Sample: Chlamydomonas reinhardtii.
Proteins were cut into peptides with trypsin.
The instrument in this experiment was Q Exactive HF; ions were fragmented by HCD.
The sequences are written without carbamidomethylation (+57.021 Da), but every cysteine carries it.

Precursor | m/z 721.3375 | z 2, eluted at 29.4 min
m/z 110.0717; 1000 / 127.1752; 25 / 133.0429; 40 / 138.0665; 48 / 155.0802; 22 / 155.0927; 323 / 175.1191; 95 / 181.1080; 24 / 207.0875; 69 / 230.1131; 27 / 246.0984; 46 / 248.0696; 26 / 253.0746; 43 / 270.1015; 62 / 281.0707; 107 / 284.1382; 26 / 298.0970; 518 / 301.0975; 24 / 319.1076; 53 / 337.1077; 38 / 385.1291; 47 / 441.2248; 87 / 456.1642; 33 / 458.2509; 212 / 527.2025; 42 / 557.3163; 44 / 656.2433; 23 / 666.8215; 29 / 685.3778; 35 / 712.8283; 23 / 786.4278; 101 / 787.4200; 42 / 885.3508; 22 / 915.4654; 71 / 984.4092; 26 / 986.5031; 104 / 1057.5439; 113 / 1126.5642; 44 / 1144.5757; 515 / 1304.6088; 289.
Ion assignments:
- 175.12: y1
- 458.25: y3
- 557.32: y4
- 685.38: y5
- 786.43: y6
- 915.47: y7
- 986.50: y8
- 1057.54: y9
- 1144.58: y10
- 1304.61: y11
- 298.10: b2
- 385.13: b3
- 456.16: b4
- 527.20: b5
- 656.24: b6
- 885.35: b8
- 984.41: b9
- 441.22: y3-NH3
- 1126.56: y10-H2O
- 270.10: a2
- 712.83: parent-NH3++
- 230.11: int TQ
- 248.07: int CS
- 284.14: int PW
- 301.10: int CSA-H2O
- 319.11: int CSA
- 110.07: imm(H)
- 133.04: imm(C(cam))
Possible peptides:
#1 HCSAAETQVPWR, 0.99
Molecular formula: C61H92N20O19S
Precursor mass error: +2.5 ppm
Protein's organism: Chlamydomonas reinhardtii
Precursor neutral mass: 1440.660 Da